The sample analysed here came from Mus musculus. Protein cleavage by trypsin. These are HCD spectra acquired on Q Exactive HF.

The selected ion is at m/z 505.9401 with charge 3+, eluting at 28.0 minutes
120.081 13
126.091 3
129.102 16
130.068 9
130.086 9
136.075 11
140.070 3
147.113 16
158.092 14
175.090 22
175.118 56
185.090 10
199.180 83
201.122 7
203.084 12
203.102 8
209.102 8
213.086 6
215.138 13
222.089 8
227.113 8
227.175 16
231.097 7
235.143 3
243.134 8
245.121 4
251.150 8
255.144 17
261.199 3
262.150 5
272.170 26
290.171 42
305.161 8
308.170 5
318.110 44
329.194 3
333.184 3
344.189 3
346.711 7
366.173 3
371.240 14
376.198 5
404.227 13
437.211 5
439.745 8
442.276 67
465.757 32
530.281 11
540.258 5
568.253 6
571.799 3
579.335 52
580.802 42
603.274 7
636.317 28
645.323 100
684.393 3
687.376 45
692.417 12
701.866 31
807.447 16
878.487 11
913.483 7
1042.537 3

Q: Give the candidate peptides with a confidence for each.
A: LLETESRPSVAASR - 99%

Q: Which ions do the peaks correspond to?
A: y12^2+ = 645.323, a2 = 199.180, y1 = 175.118, y7 = 687.376, y11^2+ = 580.802, y9^2+ = 465.757, y13^2+ = 701.866, y12-H2O^2+ = 636.317, b2 = 227.175, y1-NH3 = 158.092, y4 = 404.227, int(LE-CO) = 215.138, y10^2+ = 530.281, int(PS) = 185.090, int(LE) = 243.134, int(ET-CO) = 203.102, y9-NH3 = 913.483, int(ET) = 231.097, int(ET-H2O) = 213.086, y2 = 262.150, y2-NH3 = 245.121, y11-H2O^2+ = 571.799, y7^2+ = 344.189, y3 = 333.184

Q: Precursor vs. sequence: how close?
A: That is an error of -4.5 ppm, since the calculated m/z is 505.9424.

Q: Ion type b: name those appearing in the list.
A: b2.

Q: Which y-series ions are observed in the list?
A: y1, y2, y3, y4, y7, y9, y10, y11, y12 and y13.

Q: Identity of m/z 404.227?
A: The ion at m/z 404.227 is y4, corresponding to the last 4 residues (AASR), charge 1+.